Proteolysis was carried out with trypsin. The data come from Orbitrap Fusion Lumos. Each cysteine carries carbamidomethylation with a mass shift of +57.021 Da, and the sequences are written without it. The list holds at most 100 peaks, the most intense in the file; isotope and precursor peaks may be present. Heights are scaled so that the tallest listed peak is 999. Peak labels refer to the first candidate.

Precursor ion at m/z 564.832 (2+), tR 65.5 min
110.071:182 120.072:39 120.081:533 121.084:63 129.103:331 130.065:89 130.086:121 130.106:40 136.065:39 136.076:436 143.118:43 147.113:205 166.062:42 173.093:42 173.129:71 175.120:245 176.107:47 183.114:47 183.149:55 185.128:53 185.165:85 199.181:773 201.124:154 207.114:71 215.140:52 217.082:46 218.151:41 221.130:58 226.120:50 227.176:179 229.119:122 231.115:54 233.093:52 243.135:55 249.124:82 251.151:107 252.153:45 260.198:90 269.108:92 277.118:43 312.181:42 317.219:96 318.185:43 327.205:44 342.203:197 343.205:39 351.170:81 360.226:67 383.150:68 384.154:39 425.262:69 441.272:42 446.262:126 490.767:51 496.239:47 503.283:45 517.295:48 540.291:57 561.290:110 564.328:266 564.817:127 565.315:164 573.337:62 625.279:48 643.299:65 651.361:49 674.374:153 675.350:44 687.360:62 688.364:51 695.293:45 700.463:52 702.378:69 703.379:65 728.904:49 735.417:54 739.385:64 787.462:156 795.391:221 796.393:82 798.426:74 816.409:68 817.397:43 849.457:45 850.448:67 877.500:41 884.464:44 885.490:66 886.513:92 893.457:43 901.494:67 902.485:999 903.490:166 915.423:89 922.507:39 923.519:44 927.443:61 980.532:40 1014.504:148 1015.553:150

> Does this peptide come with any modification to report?
Nope.

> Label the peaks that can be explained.
147.113 y1 +K
260.198 y2 +L
317.219 y3 +G
446.262 y4 +E
561.290 y5 +D
674.374 y6 +L
787.462 y7 +L
902.485 y8 +D
227.176 b2 +LI
342.203 b3 +D
129.103 y1-H2O
130.086 y1-NH3
199.181 a2
130.106 y1-H2O 13C
343.205 b3 13C
903.490 y8 13C

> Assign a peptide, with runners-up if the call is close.
LIDLLDEGLK 99%